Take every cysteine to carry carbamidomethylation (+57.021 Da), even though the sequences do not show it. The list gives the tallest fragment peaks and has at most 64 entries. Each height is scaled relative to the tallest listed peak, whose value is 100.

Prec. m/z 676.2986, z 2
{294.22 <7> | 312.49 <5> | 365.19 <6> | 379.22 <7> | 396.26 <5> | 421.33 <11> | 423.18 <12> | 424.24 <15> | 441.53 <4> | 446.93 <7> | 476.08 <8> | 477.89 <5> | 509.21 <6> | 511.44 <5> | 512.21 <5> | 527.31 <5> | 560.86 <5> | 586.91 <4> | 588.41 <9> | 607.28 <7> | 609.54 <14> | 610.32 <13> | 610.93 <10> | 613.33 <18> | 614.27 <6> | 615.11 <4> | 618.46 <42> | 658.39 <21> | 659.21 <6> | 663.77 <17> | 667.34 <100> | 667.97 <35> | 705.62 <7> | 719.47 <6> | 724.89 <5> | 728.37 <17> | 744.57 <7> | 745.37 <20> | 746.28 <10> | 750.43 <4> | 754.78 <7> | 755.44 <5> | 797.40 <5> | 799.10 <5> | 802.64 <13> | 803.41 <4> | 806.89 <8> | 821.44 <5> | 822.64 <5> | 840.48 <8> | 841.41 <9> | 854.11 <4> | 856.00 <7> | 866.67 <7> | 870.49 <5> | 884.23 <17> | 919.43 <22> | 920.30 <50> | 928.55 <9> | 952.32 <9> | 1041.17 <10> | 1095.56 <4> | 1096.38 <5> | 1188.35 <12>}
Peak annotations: 294.22 y2, 365.19 y3, 396.26 a3, 421.33 y7^2+, 424.24 b3, 512.21 y4, 607.28 b5-NH3, 613.33 y5, 614.27 y5 isotope, 667.34 p-H2O^2+, 728.37 y6, 841.41 y7, 928.55 y8, 1095.56 y9
Candidates, best first:
#1 QQS(ph)SIDTFAFK [90%]
#2 QQSS(ph)IDTFAFK [5%]
Same sequence; the site is what is uncertain.
PTMs: phosphorylation on S3; Formula: C57H87N14O22P; Precursor mass error: -2.3 ppm; Cleavages seen: 8 of 10; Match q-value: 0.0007; Neutral mass: 1350.583 Da; Order not fixed by the main ion series: F10-K11

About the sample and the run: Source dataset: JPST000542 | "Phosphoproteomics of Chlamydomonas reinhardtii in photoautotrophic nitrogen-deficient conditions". Phosphopeptide-enriched digests of Chlamydomonas cells analysed by LC-MS/MS on an LTQ Orbitrap. Sample conditions: organism: Chlamydomonas reinhardtii; material: cells; medium: photoautotrophic, nitrogen-deficient, air with 5% CO2. The protease used was trypsin. The measurements were made on LTQ Orbitrap. Low-resolution MS/MS; allow 0.5 m/z on fragment masses.